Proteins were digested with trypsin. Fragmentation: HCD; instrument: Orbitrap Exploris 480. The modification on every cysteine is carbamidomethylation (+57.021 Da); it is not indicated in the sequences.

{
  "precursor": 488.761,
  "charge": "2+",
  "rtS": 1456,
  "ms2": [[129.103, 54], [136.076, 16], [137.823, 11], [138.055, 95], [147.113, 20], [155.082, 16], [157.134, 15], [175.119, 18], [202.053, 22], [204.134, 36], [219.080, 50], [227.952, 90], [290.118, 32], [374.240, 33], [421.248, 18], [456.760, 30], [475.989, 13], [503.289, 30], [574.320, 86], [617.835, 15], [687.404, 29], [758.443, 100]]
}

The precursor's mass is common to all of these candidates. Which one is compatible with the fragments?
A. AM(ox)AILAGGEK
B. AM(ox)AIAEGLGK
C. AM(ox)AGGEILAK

Option B.

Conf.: high
Fragment ions:
147.113 → y1+
204.134 → y2+
374.240 → y4+
503.289 → y5+
574.320 → y6+
687.404 → y7+
758.443 → y8+
219.080 → b2+
290.118 → b3+
129.103 → y1-H2O+
155.082 → b2-CH4SO+
456.760 → parent-CH4SO++